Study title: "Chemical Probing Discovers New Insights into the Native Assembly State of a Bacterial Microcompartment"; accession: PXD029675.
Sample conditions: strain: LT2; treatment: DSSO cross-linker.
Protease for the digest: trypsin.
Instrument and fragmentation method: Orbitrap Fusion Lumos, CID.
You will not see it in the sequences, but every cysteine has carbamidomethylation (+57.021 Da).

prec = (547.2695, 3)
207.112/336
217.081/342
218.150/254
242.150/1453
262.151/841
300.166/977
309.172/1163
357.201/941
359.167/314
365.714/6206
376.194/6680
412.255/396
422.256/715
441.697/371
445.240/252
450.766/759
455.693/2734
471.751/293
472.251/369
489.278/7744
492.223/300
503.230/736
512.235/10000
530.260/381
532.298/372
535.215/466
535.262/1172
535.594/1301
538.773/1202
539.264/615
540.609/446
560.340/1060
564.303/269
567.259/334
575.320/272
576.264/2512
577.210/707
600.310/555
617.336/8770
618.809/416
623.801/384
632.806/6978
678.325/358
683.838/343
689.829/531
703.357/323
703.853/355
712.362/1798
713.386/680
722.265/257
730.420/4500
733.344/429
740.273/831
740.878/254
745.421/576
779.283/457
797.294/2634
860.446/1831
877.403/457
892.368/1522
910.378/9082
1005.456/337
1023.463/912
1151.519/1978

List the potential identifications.
* TDGSTDYGILQINSR (very high)

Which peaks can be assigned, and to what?
b9: 910.378
y5: 617.336
y4: 489.278
y3: 376.194
y6++: 365.714
y6: 730.420
b8: 797.294
b11: 1151.519
y13++: 712.362
b9-H2O: 892.368
internal LQ: 242.150
y5++: 309.172
y5-H2O++: 300.166
y6-NH3++: 357.201
b10: 1023.463
y2: 262.151
b7: 740.273
y8++: 450.766
y7++: 422.256
b6: 577.210
y6-NH3: 713.386
y5-NH3: 600.310
b8-H2O: 779.283
internal GILQ: 412.255
y9++: 532.298
y4-NH3: 472.251
y13-NH3++: 703.853
b2: 217.081
b10-H2O: 1005.456
y13-H2O++: 703.357
y3-NH3: 359.167
b7-H2O: 722.265

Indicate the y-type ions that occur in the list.
y2, y3, y4, y5, y6, y7, y8, y9 and y13.

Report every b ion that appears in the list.
b2, b6, b7, b8, b9, b10 and b11.

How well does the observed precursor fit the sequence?
Computed m/z 547.2689, giving +1.1 ppm error.